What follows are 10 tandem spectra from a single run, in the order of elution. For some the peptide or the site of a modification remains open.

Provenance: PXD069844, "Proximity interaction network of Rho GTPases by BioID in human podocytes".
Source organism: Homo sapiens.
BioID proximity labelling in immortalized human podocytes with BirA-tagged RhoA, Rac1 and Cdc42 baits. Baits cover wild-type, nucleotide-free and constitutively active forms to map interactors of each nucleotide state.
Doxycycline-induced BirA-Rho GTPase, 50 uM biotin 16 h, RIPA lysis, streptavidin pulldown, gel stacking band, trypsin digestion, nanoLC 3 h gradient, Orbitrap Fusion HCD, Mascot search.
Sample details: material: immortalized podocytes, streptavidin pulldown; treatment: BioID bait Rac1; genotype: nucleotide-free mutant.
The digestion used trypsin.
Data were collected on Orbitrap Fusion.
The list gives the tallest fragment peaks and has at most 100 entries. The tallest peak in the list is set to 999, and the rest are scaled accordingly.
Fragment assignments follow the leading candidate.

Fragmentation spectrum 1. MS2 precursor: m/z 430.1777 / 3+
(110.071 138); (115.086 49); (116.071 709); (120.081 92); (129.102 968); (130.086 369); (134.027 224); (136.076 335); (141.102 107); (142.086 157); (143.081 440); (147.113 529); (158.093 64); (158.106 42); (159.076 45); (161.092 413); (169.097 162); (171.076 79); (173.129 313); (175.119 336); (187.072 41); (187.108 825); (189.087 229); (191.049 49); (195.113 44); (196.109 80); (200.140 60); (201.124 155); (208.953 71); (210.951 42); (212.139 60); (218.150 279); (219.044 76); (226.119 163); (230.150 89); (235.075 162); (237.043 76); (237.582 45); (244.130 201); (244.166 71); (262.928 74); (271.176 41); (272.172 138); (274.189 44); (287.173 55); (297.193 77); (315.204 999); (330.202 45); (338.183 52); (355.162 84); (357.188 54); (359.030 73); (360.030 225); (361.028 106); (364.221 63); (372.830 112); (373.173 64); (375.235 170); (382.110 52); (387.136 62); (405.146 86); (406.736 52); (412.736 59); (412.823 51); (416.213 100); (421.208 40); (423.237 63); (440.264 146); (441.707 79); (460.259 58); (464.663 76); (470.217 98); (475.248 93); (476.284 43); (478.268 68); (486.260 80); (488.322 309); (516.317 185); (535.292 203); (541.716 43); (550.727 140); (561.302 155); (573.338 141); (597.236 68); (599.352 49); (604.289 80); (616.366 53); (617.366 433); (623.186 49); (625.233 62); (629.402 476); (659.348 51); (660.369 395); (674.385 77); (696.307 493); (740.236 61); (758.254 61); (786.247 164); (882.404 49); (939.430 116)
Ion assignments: 147.113 = y_1, 218.150 = y_2, 315.204 = y_3, 158.106 = y_3^2+, 478.268 = y_4, 535.292 = y_5, 696.307 = y_6, 882.404 = y_7, 441.707 = y_7^2+, 939.430 = y_8, 470.217 = y_8^2+, 550.727 = y_9^2+, 189.087 = b_2, 129.102 = y_1-H2O, 130.086 = y_1-NH3, 200.140 = y_2-H2O, 201.124 = y_2-NH3, 297.193 = y_3-H2O, 460.259 = y_4-H2O, 171.076 = b_2-H2O, 161.092 = a_2, 382.110 = internal-C[Carboxymethyl]GY, 405.146 = internal-C[Carboxymethyl]GK[Carboxymethyl], 136.076 = imm Y
ID: STC[Carboxymethyl]GK[Carboxymethyl]C[Carboxymethyl]GYPAK
ID confidence: medium, 75%
Other possibilities: another sequence or form (very low, 25%)

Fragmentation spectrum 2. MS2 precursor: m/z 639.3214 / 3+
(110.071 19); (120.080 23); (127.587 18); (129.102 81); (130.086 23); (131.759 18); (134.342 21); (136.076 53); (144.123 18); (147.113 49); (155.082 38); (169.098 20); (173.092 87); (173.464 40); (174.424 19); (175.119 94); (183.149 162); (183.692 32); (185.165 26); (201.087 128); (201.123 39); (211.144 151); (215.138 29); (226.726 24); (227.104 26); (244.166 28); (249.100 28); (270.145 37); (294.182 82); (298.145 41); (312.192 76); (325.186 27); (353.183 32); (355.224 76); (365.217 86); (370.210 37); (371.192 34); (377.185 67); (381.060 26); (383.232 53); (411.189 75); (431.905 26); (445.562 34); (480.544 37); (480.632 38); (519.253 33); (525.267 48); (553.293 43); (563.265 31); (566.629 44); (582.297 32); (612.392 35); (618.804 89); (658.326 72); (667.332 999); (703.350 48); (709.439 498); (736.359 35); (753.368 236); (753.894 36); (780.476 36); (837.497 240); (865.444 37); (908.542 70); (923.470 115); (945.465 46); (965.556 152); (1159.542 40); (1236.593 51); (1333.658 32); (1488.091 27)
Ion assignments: 175.119 = y_1, 519.253 = y_4, 753.368 = y_6, 377.185 = y_6^2+, 923.470 = y_8, 1236.593 = y_11, 618.804 = y_11^2+, 1333.658 = y_12, 667.332 = y_12^2+, 201.087 = b_2, 298.145 = b_3, 658.326 = y_12-H2O^2+, 173.092 = a_2, 270.145 = a_3, 294.182 = internal-PLT-H2O, 312.192 = internal-PLT, 383.232 = internal-PLTA, 411.189 = internal-PPTN[Deamidated], 110.071 = imm H
ID: AEPLTAPPTN[Deamidated]GLPHTQDR
ID confidence: very low, 35%
Other possibilities: another sequence or form (medium, 65%)

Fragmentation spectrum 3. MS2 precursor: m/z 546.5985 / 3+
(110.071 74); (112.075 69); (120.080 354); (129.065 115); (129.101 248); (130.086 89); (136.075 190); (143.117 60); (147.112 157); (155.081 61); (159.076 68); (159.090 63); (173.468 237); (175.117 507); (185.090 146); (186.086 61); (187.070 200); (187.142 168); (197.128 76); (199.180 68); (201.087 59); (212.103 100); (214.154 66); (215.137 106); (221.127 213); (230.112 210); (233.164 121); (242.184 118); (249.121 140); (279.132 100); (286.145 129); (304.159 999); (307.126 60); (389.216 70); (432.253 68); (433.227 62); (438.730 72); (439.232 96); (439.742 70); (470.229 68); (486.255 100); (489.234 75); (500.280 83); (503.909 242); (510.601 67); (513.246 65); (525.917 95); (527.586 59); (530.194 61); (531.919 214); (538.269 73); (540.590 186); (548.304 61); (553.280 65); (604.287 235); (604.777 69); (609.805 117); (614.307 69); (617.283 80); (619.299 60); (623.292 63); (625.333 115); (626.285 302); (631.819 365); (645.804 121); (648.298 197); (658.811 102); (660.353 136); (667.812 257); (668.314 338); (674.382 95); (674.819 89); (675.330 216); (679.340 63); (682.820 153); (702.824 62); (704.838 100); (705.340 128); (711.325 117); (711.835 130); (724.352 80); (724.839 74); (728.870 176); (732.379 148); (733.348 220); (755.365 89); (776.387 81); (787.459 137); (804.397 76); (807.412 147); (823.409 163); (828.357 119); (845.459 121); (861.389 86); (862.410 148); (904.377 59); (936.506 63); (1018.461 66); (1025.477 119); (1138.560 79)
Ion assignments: 175.117 = y_1, 304.159 = y_2, 648.298 = y_11^2+, 704.838 = y_12^2+, 470.229 = y_12^3+, 755.365 = y_13^2+, 503.909 = y_13^3+, 527.586 = y_14^3+, 129.065 = b_2, 230.112 = b_3, 286.145 = y_2-H2O, 212.103 = b_3-H2O, 540.590 = parent-H2O^3+, 705.340 = y_12^2+ iso1
ID: GATLALTQVTPQDER + a calcium ion in place of two protons (+37.947 Da) (site open)
ID confidence: very low, 30%
Other possibilities: another sequence or form (medium, 70%)

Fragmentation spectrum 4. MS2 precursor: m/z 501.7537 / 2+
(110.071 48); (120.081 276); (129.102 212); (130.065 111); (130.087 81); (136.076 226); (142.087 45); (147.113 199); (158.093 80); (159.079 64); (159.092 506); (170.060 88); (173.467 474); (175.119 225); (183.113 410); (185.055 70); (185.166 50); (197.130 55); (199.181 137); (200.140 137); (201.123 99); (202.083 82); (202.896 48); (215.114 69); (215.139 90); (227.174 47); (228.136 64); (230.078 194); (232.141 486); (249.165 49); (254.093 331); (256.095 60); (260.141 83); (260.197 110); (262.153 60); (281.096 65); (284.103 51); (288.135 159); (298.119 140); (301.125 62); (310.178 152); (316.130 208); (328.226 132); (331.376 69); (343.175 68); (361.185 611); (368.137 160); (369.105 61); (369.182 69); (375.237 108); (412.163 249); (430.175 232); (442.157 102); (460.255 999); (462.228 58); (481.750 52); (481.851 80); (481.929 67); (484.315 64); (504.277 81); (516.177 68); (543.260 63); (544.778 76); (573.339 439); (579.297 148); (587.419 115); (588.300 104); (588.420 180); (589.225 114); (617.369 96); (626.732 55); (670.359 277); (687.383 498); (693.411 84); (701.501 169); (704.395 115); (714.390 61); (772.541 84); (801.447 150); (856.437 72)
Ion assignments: 175.119 = y_1, 232.141 = y_2, 361.185 = y_3, 460.255 = y_4, 573.339 = y_5, 687.383 = y_6, 316.130 = b_2, 430.175 = b_3, 543.260 = b_4, 158.093 = y_1-NH3, 215.114 = y_2-NH3, 343.175 = y_3-H2O, 670.359 = y_6-NH3, 856.437 = y_7-NH3, 298.119 = b_2-H2O, 412.163 = b_3-H2O, 288.135 = a_2, 200.140 = internal-NL-CO, 228.136 = internal-NL, 159.092 = imm W
ID: [Formyl]-TWNLVEGR
ID confidence: fairly high, 85%
Other possibilities: another sequence or form (very low, 15%)
Molecular formula: C44H67N13O14
Cleavages seen: 6 of 7
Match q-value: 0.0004

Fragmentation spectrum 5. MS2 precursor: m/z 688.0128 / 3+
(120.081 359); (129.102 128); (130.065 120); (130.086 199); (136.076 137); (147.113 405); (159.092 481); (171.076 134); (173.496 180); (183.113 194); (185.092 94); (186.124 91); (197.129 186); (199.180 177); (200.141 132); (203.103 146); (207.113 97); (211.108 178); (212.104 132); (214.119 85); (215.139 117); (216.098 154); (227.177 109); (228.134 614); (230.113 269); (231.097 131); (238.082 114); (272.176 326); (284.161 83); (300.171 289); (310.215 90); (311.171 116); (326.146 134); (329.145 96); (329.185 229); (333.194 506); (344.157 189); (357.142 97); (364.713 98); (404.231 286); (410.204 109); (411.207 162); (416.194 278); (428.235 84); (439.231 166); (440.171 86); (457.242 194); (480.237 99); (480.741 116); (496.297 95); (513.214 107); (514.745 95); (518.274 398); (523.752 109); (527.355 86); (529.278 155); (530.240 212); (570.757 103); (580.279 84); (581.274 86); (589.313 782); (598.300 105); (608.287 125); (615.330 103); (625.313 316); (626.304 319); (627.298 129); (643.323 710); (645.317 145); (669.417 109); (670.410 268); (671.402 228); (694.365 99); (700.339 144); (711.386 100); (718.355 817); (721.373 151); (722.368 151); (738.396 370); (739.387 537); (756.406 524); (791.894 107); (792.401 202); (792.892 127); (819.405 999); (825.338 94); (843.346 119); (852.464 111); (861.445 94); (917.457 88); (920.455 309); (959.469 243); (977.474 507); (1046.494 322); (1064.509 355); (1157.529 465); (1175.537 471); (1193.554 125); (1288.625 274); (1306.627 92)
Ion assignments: 147.113 = y_1, 333.194 = y_2, 404.231 = y_3, 518.274 = y_4, 589.313 = y_5, 718.355 = y_6, 819.405 = y_7, 410.204 = y_7^2+, 920.455 = y_8, 977.474 = y_9, 1064.509 = y_10, 1193.554 = y_11, 1306.627 = y_12, 228.134 = b_2, 329.185 = b_3, 457.242 = b_4, 643.323 = b_5, 756.406 = b_6, 129.102 = y_1-H2O, 130.086 = y_1-NH3, 700.339 = y_6-H2O, 959.469 = y_9-H2O, 480.237 = y_9-H2O^2+, 1046.494 = y_10-H2O, 523.752 = y_10-H2O^2+, 1175.537 = y_11-H2O, 1288.625 = y_12-H2O, 211.108 = b_2-NH3, 311.171 = b_3-H2O, 439.231 = b_4-H2O, 625.313 = b_5-H2O, 626.304 = b_5-NH3, 738.396 = b_6-H2O, 739.387 = b_6-NH3, 852.464 = b_7-NH3, 200.141 = a_2, 615.330 = a_5, 185.092 = internal-TT-H2O, 199.180 = internal-LL-CO, 203.103 = internal-TT, 212.104 = internal-TQ-H2O, 216.098 = internal-NT, 227.177 = internal-LL, 230.113 = internal-TQ, 231.097 = internal-TE, 272.176 = internal-WL-CO, 300.171 = internal-WL, 326.146 = internal-NTQ-H2O, 344.157 = internal-NTQ, 416.194 = internal-TQW, 428.235 = internal-QWL, 529.278 = internal-TQWL, 530.240 = internal-NTQW, 159.092 = imm W, 480.741 = y_9-H2O^2+ iso1
ID: INTQWLLT[Formyl]SGTTEANAWK
ID confidence: fairly high, 90%
Molecular formula: C92H140N24O30
Cleavages seen: 16 of 17
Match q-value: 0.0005

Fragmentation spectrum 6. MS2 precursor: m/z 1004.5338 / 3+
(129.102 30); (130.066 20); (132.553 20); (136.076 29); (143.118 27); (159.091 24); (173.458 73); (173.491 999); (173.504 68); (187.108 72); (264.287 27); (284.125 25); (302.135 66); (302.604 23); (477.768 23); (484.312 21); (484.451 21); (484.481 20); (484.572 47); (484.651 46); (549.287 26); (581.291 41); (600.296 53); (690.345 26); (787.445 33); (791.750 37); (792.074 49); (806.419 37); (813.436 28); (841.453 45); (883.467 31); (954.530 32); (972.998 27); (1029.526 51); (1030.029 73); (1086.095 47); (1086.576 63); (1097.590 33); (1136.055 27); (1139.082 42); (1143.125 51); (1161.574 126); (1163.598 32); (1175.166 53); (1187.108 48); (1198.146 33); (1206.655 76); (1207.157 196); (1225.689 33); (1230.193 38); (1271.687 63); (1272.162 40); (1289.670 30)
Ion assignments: 1161.574 = y_10, 581.291 = y_10^2+, 1289.670 = y_11, 972.998 = y_17^2+, 1206.655 = y_22^2+, 600.296 = b_5, 954.530 = b_9, 477.768 = b_9^2+, 1198.146 = y_22-NH3^2+, 143.118 = a_2, 159.091 = imm W, 1207.157 = y_22^2+ iso1
ID: GIDK[Carboxymethyl]QGALLLEQDGIIKPWM[Oxidation]GGEISLR
ID confidence: very low, 35%
Other possibilities: another sequence or form (medium, 65%)

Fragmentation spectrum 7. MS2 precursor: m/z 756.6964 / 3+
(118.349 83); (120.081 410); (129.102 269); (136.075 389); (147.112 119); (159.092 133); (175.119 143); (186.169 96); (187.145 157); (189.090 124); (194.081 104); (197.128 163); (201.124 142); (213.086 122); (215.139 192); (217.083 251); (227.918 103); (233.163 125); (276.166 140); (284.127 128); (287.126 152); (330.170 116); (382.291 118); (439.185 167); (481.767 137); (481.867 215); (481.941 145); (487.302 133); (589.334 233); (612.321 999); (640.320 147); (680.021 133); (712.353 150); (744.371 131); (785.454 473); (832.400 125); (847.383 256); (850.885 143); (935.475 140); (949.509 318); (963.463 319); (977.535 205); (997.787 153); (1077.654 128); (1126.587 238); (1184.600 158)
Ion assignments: 175.119 = y_1, 276.166 = y_2, 589.334 = y_5, 785.454 = y_7, 1126.587 = y_10, 612.321 = y_11^2+, 832.400 = y_15^2+, 217.083 = b_2, 330.170 = b_3, 189.090 = a_2, 439.185 = internal-DPPE
ID: SELC[Carboxymethyl]LDLPDPPEDPVALETR picked at isotope +1
ID confidence: fairly high, 90%
Molecular formula: C97H155N23O37S
Cleavages seen: 9 of 19
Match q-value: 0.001

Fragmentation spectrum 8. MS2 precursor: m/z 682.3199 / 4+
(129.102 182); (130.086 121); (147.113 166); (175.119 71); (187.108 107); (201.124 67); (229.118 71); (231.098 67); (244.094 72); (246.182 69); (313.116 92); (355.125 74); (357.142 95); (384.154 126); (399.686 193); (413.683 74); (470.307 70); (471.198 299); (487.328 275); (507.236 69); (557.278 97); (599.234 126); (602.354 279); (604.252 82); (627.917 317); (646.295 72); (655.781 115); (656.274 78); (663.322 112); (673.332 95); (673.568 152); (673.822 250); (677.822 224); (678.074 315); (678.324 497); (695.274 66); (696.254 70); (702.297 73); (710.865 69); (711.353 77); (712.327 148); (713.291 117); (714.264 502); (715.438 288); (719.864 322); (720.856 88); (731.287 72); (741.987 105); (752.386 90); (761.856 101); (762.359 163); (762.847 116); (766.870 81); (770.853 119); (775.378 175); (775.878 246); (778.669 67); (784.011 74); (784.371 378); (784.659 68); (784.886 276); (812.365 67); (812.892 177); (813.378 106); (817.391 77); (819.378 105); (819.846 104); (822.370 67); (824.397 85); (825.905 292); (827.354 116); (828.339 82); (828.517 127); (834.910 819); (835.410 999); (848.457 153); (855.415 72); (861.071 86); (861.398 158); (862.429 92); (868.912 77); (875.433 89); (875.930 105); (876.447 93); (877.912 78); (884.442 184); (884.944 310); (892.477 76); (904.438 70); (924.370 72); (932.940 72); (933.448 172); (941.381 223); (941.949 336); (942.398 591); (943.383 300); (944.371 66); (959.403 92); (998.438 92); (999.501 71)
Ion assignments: 147.113 = y_1, 246.182 = y_2, 487.328 = y_4, 602.354 = y_5, 715.438 = y_6, 828.517 = y_7, 663.322 = y_11^2+, 719.864 = y_12^2+, 784.371 = y_13^2+, 834.910 = y_14^2+, 884.442 = y_15^2+, 941.949 = y_16^2+, 731.287 = b_6, 959.403 = b_8, 129.102 = y_1-H2O, 130.086 = y_1-NH3, 710.865 = y_12-H2O^2+, 711.353 = y_12-NH3^2+, 775.378 = y_13-H2O^2+, 775.878 = y_13-NH3^2+, 825.905 = y_14-H2O^2+, 875.433 = y_15-H2O^2+, 875.930 = y_15-NH3^2+, 932.940 = y_16-H2O^2+, 933.448 = y_16-NH3^2+, 355.125 = b_3-H2O, 599.234 = b_5-NH3, 714.264 = b_6-NH3, 357.142 = b_6-H2O^2+, 827.354 = b_7-NH3, 413.683 = b_7-H2O^2+, 941.381 = b_8-H2O, 471.198 = b_8-H2O^2+, 677.822 = parent-H2O^4+, 678.074 = parent-NH3^4+, 201.124 = internal-VT, 229.118 = internal-DL, 231.098 = internal-TE, 244.094 = internal-DQ, 678.324 = parent-NH3^4+ iso1, 835.410 = y_14^2+ iso1, 884.944 = y_15^2+ iso1
ID: QEDKDDLDVTELTNEDLLDQLVK and a calcium ion in place of two protons (+37.947 Da), position not fixed by the fragments
ID confidence: fairly high, 90%

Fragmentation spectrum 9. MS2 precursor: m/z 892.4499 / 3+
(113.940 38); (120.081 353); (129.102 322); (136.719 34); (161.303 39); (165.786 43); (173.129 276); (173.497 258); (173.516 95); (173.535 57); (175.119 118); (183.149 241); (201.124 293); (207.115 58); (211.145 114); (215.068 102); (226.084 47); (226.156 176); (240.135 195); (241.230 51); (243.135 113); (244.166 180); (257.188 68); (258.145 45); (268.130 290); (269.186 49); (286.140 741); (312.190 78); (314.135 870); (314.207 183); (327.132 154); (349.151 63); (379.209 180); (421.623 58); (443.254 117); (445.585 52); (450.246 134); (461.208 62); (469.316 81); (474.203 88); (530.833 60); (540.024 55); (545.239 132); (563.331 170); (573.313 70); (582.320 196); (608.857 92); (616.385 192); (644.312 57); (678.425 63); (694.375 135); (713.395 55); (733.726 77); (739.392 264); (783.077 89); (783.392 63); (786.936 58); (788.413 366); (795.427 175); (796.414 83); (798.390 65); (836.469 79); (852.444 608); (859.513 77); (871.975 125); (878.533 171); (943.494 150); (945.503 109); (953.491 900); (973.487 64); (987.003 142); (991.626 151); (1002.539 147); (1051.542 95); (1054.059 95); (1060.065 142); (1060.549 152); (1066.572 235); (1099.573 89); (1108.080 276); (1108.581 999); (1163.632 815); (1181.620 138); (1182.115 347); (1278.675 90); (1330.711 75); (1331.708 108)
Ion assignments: 244.166 = y_2, 469.316 = y_4, 616.385 = y_5, 859.513 = y_7, 1330.711 = y_11, 1108.080 = y_19^2+, 1181.620 = y_20^2+, 215.068 = b_2, 314.135 = b_3, 461.208 = b_4, 129.102 = y_1-H2O, 226.156 = y_2-H2O, 713.395 = y_6-H2O, 1099.573 = y_19-NH3^2+, 286.140 = a_3, 327.132 = internal-PDN, 474.203 = internal-FPDN, 545.239 = internal-PDNFA, 644.312 = internal-PDNFAV, 120.081 = imm F, 1182.115 = y_20^2+ iso1, 1331.708 = y_11 iso1
ID: [Formyl]-EGVFPDNFAVQINELDKDFPKPK
ID confidence: very low, 35%
Other possibilities: another sequence or form (medium, 65%)

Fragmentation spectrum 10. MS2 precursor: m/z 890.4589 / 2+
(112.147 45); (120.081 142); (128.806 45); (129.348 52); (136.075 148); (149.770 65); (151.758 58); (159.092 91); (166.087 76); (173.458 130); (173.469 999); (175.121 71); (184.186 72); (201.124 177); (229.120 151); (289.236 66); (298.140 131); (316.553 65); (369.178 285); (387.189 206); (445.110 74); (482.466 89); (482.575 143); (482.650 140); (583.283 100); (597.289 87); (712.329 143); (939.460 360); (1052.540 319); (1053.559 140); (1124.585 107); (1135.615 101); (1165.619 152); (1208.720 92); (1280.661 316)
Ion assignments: 175.121 = y_1, 583.283 = y_5, 712.329 = y_6, 939.460 = y_8, 1052.540 = y_9, 1165.619 = y_10, 1280.661 = y_11, 229.120 = b_2, 387.189 = b_4, 298.140 = b_3-H2O, 369.178 = b_4-H2O, 597.289 = b_6-H2O, 201.124 = a_2, 120.081 = imm F
ID: DISAIDLINIESFSSR
ID confidence: high, 99%
Molecular formula: C77H126N20O28
Cleavages seen: 9 of 15
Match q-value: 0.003